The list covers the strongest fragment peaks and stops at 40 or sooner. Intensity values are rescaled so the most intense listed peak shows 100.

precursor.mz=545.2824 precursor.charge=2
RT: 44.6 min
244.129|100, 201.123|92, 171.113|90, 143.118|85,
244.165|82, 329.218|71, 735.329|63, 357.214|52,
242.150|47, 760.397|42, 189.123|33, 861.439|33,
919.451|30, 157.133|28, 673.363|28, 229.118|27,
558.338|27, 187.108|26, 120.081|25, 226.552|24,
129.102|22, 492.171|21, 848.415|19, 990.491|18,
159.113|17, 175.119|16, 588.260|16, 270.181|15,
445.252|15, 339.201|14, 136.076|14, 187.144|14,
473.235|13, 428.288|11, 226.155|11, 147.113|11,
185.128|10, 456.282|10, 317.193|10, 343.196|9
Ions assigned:
- y1 +K, 147.113
- y2 +P, 244.165
- y4 +ND, 473.235
- y5 +D, 588.260
- y6 +F, 735.329
- y7 +I, 848.415
- y8 +A, 919.451
- y9 +A, 990.491
- b2 +VA, 171.113
- b3 +A, 242.150
- y1-18, 129.102
- y2-18, 226.155
- a2, 143.118
- int(FDND), 492.171
- immonium F, 120.081
Call: VAAIFDNDPK
Assignment confidence: almost certain, 99%
Mods: none; Calculated monoisotopic mass: 1088.5502 Da; Mass error: +0.0 ppm; Intensity explained: 43%; Source protein: Redox-sensing transcriptional repressor Rex (rex, A0ABX5QQC0); Location: 117-126; Organism: Fervidobacterium changbaicum; Observed mass: 1088.550 Da; Order not shown by the fragments: N7-D8

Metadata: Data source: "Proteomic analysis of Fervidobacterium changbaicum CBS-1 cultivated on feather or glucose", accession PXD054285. Origin (species): Fervidobacterium changbaicum. Sample details: strain: CBS-1; genome: CP026721. Cleaved with trypsin. Spectra from Orbitrap Exploris 480.